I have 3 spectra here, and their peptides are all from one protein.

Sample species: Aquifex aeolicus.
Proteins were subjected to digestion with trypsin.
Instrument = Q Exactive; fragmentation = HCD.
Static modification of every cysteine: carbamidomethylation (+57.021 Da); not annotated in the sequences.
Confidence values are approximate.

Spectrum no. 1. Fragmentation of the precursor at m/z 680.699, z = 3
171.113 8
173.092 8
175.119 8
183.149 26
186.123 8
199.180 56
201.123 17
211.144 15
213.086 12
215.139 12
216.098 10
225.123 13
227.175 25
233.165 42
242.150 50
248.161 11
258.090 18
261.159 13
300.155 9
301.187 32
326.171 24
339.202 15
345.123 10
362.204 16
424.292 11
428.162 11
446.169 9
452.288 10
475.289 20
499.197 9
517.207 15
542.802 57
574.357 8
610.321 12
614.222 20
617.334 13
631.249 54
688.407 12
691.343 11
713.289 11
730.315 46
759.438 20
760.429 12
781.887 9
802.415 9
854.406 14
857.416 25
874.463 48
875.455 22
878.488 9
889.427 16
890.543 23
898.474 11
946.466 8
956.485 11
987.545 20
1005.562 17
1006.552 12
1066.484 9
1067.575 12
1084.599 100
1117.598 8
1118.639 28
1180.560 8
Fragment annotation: y2 = 248.161, y3 = 362.204, y4 = 475.289, y5 = 574.357, y6 = 688.407, y7 = 759.438, y8 = 874.463, y9 = 987.545, y10 = 1084.599, y10^2 = 542.802, b2 = 227.175, b8 = 857.416, b9 = 956.485, y3-17^2 = 173.092, y10-17 = 1067.575, a2 = 199.180, int. LDA = 300.155, int. PLD = 326.171, int. PCS = 345.123, int. PCST = 446.169, int. PCSTA = 517.207, int. PLDANV = 610.321, int. PCSTAN = 631.249
Best match: IIPCSTANVPLDANVLNTK, 99%

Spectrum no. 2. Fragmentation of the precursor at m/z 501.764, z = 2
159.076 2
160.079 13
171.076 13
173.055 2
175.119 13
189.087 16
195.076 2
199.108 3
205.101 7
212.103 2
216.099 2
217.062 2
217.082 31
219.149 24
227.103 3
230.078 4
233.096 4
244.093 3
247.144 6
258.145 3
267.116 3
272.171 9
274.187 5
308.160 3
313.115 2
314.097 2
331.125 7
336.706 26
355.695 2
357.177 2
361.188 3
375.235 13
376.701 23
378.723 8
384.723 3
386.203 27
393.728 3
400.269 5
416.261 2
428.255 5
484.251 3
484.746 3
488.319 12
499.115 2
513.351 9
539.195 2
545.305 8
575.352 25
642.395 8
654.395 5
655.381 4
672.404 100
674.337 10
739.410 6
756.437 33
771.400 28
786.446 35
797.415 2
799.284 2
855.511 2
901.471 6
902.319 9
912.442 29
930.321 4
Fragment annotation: y1 = 175.119, y2 = 274.187, y3 = 375.235, y4 = 488.319, y5 = 575.352, y6 = 672.404, y6^2 = 336.706, y7 = 786.446, y7^2 = 393.728, y8 = 901.471, b2 = 217.082, b3 = 331.125, y6-18 = 654.395, y6-17 = 655.381, y7-18^2 = 384.723, b3-18 = 313.115, b3-17 = 314.097, a2 = 189.087, int. NP = 212.103, int. DN = 230.078
Best match: TDNPSLTVR, 99%

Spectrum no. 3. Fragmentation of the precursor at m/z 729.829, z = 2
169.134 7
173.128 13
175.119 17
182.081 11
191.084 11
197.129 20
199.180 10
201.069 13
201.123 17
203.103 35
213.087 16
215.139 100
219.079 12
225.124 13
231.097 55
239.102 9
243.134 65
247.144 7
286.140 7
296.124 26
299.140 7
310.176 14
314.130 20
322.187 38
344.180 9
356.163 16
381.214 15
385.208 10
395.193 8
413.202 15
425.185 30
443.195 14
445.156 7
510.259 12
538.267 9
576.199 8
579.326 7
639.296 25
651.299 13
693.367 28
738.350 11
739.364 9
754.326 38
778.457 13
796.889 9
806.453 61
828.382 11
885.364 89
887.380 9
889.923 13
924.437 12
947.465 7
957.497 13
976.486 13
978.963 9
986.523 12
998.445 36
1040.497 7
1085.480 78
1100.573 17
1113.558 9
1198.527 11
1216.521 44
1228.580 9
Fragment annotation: y2 = 310.176, y3 = 381.214, y4 = 510.259, y5 = 639.296, y6 = 754.326, y7 = 885.364, y8 = 998.445, y9 = 1085.480, y10 = 1216.521, b2 = 243.134, b2-18 = 225.124, b3-18 = 356.163, a2 = 215.139, int. SL-28 = 173.128, int. MS-28 = 191.084, int. MS-18 = 201.069, int. SL = 201.123, int. MS = 219.079, int. DEEA = 445.156
Best match: ELMSLMDEEAYK, 99%

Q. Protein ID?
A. 2,5-diamino-6-ribosylamino-4(3H)-pyrimidinone 5'-phosphate reductase (ribD2, O66747).

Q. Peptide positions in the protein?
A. ELMSLMDEEAYK (28-39), TDNPSLTVR (60-68), IIPCSTANVPLDANVLNTK (78-96).

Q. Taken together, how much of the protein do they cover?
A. Out of 224 residues, 40; that is 18%.